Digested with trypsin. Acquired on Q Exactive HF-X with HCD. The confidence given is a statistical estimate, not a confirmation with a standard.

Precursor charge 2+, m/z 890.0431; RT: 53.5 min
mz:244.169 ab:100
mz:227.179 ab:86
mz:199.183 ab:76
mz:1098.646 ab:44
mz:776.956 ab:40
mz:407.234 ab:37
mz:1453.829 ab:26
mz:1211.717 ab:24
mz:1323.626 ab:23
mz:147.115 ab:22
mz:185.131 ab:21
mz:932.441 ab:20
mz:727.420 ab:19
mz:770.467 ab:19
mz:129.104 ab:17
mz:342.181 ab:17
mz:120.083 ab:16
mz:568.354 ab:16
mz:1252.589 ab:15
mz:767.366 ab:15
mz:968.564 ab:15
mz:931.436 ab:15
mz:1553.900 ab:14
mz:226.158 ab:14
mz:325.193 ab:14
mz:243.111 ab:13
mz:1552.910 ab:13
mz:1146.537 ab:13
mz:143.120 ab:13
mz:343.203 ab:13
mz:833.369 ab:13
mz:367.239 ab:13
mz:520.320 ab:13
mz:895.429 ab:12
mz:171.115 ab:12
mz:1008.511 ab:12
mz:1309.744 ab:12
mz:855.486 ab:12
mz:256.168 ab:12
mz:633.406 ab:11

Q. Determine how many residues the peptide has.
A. Length: 16 residues.

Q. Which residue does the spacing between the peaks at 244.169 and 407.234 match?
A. Subtraction gives 163.065, which matches the residue mass of tyrosine (Y) (163.063).

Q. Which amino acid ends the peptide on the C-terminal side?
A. K = lysine.

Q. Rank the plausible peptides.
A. LIVGGQITQVHLLYPK
ID confidence: confident, 99%

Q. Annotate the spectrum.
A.
129.104 → y1-H2O
147.115 → y1
199.183 → a2
226.158 → y2-H2O
227.179 → b2
243.111 → GGQ internal
244.169 → y2
342.181 → VGGQ internal
407.234 → y3
520.320 → y4
568.354 → b6
633.406 → y5
727.420 → y13++
770.467 → y6
776.956 → y14++
1098.646 → y9
1453.829 → y13
1552.910 → y14
Probably mixed in: LAASLADELQFDETQK [z=2] - b2 185.131, b3 256.168, b4 343.203, y6 767.366, y7 895.429, y8 1008.511, y10 1252.589, y11 1323.626